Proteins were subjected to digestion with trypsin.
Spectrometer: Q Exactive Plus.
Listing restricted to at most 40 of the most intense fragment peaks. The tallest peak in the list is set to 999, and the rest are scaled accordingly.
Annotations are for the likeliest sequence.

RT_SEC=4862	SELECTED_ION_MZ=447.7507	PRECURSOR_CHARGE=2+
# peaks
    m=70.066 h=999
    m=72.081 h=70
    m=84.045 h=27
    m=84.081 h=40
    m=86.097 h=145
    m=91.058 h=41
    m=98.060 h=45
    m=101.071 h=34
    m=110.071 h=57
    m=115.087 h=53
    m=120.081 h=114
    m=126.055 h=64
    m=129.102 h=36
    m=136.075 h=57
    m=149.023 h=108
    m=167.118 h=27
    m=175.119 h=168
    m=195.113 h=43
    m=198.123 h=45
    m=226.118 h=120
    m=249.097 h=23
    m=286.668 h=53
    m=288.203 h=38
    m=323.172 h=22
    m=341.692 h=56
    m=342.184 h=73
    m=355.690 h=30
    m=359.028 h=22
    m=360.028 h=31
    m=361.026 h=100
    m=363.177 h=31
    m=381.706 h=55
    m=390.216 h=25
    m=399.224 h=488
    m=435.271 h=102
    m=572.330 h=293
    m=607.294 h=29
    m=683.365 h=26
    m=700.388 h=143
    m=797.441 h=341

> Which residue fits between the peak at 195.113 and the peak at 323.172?
Spacing 128.059 -> glutamine (Q), residue mass 128.059.

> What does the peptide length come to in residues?
A total of 7 residues.

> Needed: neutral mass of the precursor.
893.487 Da, obtained as 2 × (m/z − 1.00728).

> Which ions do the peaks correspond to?
ion	m/z
y(1)	175.12
y(2)	288.20
y(3)	435.27
y(4)	572.33
y(4) 2+	286.67
y(5)	700.39
y(6)	797.44
y(6) 2+	399.22
b(2)	195.11
b(3)	323.17
b(5)	607.29
y(5)-NH3	683.37
y(5)-NH3 2+	342.18
a(2)	167.12
internal PQ-CO	198.12
internal PQ	226.12
internal PQH	363.18
imm P	70.07
imm Q-NH3	84.05
imm L/I	86.10
imm Q	101.07
imm H	110.07
imm F	120.08

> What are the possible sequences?
PPQHFIR [99%]

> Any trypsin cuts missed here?
The peptide contains none.

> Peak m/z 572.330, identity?
The peak at m/z 572.330 comes from y(4), that is, the last 4 residues (HFIR), charge 1+.

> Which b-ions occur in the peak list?
b2, b3 and b5.